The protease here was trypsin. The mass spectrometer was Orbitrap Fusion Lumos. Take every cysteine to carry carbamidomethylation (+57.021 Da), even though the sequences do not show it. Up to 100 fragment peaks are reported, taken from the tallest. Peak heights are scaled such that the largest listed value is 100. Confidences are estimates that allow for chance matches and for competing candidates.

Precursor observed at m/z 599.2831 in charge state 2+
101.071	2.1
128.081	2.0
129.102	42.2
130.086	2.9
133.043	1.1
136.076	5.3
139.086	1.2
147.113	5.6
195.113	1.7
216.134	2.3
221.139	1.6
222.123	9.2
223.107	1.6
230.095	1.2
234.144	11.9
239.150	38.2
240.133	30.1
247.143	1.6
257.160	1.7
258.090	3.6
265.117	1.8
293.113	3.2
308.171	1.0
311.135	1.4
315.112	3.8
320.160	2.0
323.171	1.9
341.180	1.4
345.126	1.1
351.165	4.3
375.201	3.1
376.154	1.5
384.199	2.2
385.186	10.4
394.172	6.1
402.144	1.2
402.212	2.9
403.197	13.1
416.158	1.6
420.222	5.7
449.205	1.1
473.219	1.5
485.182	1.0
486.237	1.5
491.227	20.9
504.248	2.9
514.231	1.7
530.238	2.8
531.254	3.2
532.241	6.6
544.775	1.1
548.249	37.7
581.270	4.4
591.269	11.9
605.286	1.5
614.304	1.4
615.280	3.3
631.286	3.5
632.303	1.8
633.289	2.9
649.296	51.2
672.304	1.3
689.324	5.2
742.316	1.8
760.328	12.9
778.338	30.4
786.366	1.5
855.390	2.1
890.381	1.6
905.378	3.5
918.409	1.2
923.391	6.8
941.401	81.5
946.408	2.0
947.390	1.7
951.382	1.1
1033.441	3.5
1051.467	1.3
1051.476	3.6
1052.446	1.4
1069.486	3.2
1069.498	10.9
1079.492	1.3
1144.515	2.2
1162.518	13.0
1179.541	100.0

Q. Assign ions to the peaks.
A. [(147.113, "y1"), (234.144, "y2"), (394.172, "y3"), (491.227, "y4"), (548.249, "y5"), (649.296, "y6"), (778.338, "y7"), (941.401, "y8"), (1069.498, "y9"), (257.160, "b2"), (420.222, "b3"), (129.102, "y1-H2O"), (130.086, "y1-NH3"), (216.134, "y2-H2O"), (473.219, "y4-H2O"), (530.238, "y5-H2O"), (631.286, "y6-H2O"), (760.328, "y7-H2O"), (923.391, "y8-H2O"), (239.150, "b2-H2O"), (240.133, "b2-NH3"), (402.212, "b3-H2O"), (403.197, "b3-NH3"), (531.254, "b4-H2O"), (532.241, "b4-NH3"), (632.303, "b5-H2O"), (633.289, "b5-NH3"), (689.324, "b6-H2O"), (946.408, "b8-H2O"), (947.390, "b8-NH3"), (1033.441, "b9-H2O"), (101.071, "a1"), (230.095, "int. PC-CO"), (258.090, "int. PC"), (265.117, "int. YE-CO"), (293.113, "int. YE"), (315.112, "int. GPC"), (402.144, "int. GPCS"), (416.158, "int. TGPC"), (133.043, "imm C(cam)"), (136.076, "imm Y")]

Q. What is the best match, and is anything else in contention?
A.
1. QKYETGPCSK	high, 99%

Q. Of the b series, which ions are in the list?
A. b2 and b3.

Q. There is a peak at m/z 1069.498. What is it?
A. The ion y9 accounts for m/z 1069.498: the last 9 residues (KYETGPCSK), charge 1+.